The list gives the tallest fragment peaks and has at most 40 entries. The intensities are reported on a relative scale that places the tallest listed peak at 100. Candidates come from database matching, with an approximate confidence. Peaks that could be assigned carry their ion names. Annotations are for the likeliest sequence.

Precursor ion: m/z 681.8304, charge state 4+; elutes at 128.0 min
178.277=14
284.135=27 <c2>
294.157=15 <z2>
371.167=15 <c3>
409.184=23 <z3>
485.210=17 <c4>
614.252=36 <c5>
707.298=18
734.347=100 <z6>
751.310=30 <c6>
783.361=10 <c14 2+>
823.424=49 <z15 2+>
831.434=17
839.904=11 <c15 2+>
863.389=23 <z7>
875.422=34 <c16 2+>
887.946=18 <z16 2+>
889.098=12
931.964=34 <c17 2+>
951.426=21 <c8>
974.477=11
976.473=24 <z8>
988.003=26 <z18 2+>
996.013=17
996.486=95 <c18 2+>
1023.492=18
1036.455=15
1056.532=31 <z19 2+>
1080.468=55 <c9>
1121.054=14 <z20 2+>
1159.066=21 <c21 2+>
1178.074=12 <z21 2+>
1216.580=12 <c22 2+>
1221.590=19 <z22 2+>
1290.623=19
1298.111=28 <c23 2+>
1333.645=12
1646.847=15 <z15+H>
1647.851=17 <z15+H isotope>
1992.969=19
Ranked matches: {"EHSNEHVTESVADLLALEEPVDYK": "secure, 99%"}
PTMs: none | Elemental formula: C118H182N30O44 | Theoretical neutral mass: 2723.2926 Da | Share of listed intensity explained: 83% | Bond coverage: 15 of 23 | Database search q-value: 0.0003 | Protein's organism: Mus musculus

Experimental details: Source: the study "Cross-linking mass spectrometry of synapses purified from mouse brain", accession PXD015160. The sample is from Mus musculus. Conditions of this sample: material: hippocampal synaptosomes; treatment: DSSO cross-linking. Protein cleavage by trypsin. Instrument used: LTQ Orbitrap. Fragmentation used: ETD.